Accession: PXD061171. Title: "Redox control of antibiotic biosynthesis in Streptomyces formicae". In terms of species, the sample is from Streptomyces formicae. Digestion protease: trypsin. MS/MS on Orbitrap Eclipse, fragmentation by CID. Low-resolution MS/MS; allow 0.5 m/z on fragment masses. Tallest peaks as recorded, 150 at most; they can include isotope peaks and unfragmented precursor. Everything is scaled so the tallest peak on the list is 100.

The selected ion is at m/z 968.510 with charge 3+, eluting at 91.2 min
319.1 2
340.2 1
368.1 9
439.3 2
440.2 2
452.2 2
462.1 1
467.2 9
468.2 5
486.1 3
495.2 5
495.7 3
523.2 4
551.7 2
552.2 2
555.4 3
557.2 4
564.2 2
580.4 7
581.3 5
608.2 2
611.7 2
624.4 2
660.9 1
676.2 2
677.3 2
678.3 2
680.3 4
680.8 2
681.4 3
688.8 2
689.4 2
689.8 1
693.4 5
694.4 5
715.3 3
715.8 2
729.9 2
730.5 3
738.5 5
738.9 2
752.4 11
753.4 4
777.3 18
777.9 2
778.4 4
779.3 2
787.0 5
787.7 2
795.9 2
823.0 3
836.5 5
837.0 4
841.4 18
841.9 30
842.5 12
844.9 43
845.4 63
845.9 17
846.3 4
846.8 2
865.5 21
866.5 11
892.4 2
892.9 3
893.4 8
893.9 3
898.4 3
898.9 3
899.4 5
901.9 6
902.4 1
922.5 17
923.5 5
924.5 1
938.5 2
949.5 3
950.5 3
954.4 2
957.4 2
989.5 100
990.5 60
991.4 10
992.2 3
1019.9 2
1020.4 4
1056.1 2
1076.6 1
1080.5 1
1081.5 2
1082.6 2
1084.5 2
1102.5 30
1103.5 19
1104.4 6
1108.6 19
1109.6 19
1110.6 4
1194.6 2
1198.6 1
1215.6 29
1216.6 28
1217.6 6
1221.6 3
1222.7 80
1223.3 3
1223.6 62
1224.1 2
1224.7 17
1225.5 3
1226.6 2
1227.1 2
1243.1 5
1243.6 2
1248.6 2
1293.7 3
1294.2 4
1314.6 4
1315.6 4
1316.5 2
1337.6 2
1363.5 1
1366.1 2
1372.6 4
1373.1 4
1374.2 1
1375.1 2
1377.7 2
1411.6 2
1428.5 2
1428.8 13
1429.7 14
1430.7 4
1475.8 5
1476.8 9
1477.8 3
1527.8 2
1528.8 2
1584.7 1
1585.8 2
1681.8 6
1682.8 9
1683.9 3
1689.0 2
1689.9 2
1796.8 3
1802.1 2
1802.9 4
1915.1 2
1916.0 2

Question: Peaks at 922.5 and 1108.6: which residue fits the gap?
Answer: The separation is 186.1, consistent with tryptophan (W) at residue mass 186.1.

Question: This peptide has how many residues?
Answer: It contains 25 residues.

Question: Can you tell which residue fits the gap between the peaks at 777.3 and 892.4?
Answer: Gap of 115.1 observed, consistent with residue mass 115.0 for aspartate (D).

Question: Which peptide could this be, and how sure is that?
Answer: (tmtpro)-FATGAIGWNPGVNVLLPDGYHTSGR
ID confidence: confident, 99%
Other possibilities: none

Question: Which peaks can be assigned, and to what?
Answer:
- 557.2: y5
- 777.3: y7 +GY
- 892.4: y8 +D
- 989.5: y9 +P
- 1102.5: y10 +L
- 551.7: y10^2+
- 1215.6: y11 +L
- 1314.6: y12 +V
- 1428.8: y13 +N
- 1527.8: y14 +V
- 841.9: y16^2+ +PG
- 898.4: y17^2+ +N
- 523.2: b2 +(tmtpro)-FA
- 752.4: b5 +TGA
- 865.5: b6 +I
- 922.5: b7 +G
- 1108.6: b8 +W
- 1222.7: b9 +N
- 1475.8: b12 +PGV
- 738.5: b12^2+
- 845.4: b14^2+ +NV
- 1802.1: b15 +L
- 1915.1: b16 +L
- 1084.5: y10-H2O
- 753.4: b5 isotope
- 866.5: b6 isotope
- 923.5: b7 isotope
- 990.5: y9 isotope
- 1103.5: y10 isotope
- 1315.6: y12 isotope
- 1429.7: y13 isotope
- 1528.8: y14 isotope
- 1916.0: b16 isotope

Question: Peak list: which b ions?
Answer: b2, b5, b6, b7, b8, b9, b12, b14, b15 and b16.

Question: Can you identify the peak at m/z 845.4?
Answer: What appears at m/z 845.4 is b14^2+, namely the first 14 residues (FATGAIGWNPGVNV), charge 2+.

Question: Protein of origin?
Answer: Acyl-CoA:diacylglycerol acyltransferase (KY5_0218c, A0A291Q153), residues 62 to 86.

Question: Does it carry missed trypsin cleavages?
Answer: No, none.